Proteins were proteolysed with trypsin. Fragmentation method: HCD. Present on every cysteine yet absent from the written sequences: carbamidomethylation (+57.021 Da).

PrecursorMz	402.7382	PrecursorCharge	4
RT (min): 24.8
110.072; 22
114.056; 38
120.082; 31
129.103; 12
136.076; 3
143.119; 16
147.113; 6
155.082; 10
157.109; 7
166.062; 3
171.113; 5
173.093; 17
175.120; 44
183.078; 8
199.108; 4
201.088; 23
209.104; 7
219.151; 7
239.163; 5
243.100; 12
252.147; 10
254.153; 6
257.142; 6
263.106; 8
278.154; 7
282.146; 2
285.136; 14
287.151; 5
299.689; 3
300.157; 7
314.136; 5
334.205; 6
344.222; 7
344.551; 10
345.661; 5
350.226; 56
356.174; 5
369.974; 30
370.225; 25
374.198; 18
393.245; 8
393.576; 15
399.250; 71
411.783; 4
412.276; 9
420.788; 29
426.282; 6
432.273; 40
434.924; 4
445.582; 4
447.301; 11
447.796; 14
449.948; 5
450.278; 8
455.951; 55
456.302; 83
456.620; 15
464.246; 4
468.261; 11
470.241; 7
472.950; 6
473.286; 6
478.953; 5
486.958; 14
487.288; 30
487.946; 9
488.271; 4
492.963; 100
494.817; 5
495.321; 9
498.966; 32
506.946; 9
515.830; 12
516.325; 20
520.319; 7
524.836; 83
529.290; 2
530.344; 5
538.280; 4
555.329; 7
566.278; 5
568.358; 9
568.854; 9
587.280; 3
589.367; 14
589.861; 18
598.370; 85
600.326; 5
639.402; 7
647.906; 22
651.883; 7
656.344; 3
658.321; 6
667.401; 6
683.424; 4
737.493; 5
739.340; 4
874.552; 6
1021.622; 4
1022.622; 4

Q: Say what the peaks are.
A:
* 110.072 = immonium H
* 114.056 = b_1
* 120.082 = immonium F
* 143.119 = int AV-CO
* 157.109 = y_1-H2O
* 171.113 = int AV
* 173.093 = int EA-CO
* 175.120 = y_1
* 183.078 = int EA-H2O
* 201.088 = int EA
* 209.104 = int HA
* 243.100 = b_2
* 257.142 = int FH-CO
* 282.146 = int EAV-H2O
* 285.136 = int FH
* 300.157 = int EAV
* 314.136 = b_3
* 350.226 = y_8+++
* 356.174 = int FHA
* 399.250 = y_9+++
* 412.276 = y_6-NH3++
* 420.788 = y_6++
* 432.273 = y_10+++
* 447.796 = y_7-NH3++
* 455.951 = y_11+++
* 456.302 = y_7++
* 498.966 = y_12+++
* 516.325 = y_8-NH3++
* 524.836 = y_8++
* 589.861 = y_9-NH3++
* 598.370 = y_9++
* 647.906 = y_10++
* 683.424 = y_11++

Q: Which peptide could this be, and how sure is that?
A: [Acetyl]-AEAVFHAPKRKRR 99%

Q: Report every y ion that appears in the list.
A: y1, y6, y7, y8, y9, y10, y11 and y12.

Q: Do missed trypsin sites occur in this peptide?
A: The number of missed sites is 4: after K9, R10, K11 and R12.